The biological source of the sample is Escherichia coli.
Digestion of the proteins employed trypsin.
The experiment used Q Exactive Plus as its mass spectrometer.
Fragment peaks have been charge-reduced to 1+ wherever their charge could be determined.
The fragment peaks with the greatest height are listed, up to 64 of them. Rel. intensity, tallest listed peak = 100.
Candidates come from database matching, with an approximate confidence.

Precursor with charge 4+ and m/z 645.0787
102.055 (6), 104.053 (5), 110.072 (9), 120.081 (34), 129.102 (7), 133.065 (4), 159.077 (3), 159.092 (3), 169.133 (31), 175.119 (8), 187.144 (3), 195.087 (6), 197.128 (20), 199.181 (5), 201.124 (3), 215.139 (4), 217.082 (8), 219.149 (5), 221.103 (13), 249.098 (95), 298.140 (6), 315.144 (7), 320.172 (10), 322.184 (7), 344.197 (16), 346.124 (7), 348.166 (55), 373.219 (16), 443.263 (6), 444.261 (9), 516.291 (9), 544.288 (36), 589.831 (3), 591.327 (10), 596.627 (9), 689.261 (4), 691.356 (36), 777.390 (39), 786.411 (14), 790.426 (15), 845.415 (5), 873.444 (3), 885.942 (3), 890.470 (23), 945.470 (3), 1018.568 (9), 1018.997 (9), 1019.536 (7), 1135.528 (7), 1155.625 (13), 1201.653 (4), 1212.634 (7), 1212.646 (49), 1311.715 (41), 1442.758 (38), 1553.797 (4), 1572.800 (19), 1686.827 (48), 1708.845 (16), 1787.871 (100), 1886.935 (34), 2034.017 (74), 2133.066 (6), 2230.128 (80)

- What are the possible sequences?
  [-17.0265]-QHVPVFVTDEMVGHKLGEFAPTR, probability 99%

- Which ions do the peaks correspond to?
  1787.871	y16
249.098	b2
2230.128	y20
2034.017	y18
348.166	b3
1212.646	y11
1686.827	y15
1311.715	y12
777.390	y7
1442.758	y13
544.288	b5
691.356	b6
1886.935	y17
120.081	imm F
169.133	VP-CO internal
890.470	y8
197.128	VP internal
344.197	PVF internal
373.219	y3
790.426	b7
786.411	y14²⁺
1155.625	y10
221.103	a2
320.172	a3
591.327	y5
516.291	a5
444.261	y4
1018.568	y9
110.072	imm H
596.627	y16³⁺
217.082	TD internal
175.119	y1
1135.528	b10
346.124	TDE internal
102.055	imm E
195.087	GH internal
2133.066	y19
443.263	VPVF internal
104.053	imm M
1553.797	y14-H2O
873.444	y8-NH3
201.124	VT internal